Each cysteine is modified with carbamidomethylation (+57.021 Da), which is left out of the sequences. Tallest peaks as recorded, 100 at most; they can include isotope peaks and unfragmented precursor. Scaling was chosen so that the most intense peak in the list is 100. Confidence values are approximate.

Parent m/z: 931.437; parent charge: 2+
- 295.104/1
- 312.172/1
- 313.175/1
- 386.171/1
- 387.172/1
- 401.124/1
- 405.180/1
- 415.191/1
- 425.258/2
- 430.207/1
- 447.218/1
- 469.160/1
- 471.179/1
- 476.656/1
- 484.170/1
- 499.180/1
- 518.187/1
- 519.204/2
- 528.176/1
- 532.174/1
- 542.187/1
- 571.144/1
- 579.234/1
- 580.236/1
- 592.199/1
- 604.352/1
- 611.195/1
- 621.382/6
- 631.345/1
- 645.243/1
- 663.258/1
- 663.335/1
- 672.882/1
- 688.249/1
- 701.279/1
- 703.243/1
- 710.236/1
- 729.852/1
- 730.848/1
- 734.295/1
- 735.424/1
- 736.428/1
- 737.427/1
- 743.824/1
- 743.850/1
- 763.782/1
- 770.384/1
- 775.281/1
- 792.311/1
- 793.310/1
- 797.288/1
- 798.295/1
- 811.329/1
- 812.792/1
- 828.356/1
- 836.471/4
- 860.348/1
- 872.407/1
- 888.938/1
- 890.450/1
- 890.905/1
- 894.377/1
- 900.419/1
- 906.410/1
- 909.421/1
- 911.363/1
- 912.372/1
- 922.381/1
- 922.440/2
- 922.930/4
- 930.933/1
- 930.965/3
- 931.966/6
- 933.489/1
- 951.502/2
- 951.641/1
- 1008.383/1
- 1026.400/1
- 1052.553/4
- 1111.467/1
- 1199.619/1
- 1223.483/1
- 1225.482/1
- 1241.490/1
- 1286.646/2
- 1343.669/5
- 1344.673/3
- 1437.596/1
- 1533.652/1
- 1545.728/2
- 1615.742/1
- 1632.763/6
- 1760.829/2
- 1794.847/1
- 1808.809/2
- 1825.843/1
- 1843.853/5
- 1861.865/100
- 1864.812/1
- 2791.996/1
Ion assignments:
y3	425.258
y5	621.382
y6	735.424
y7	836.471
y8	951.502
y9	1052.553
y10	1199.619
y11	1286.646
y12	1343.669
y13(2+)	729.852
y14	1545.728
y15	1632.763
y16	1760.829
b5	519.204
b7	663.258
b10	1026.400
b12	1241.490
y5-NH3	604.352
y8-H2O	933.489
y12-H2O(2+)	663.335
y15-NH3	1615.742
y16-NH3(2+)	872.407
b4-H2O	386.171
b7-H2O	645.243
b8-H2O	792.311
b10-H2O	1008.383
b12-H2O	1223.483
precursor-H2O(2+)	922.440
precursor-NH3(2+)	922.930
precursor	1861.865
b4-H2O M+1	387.172
y6 M+1	736.428
y6 M+2	737.427
y12 M+1	1344.673
Leading candidate: TQSSDGSFTDTNPVIHR
Chance of being right: 99%
PTMs: none
Molecular formula: C77H120N24O30
Backbone bonds with an ion: 13 of 16

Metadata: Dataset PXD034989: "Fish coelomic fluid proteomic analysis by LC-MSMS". Protein cleavage by trypsin. Run on timsTOF Pro.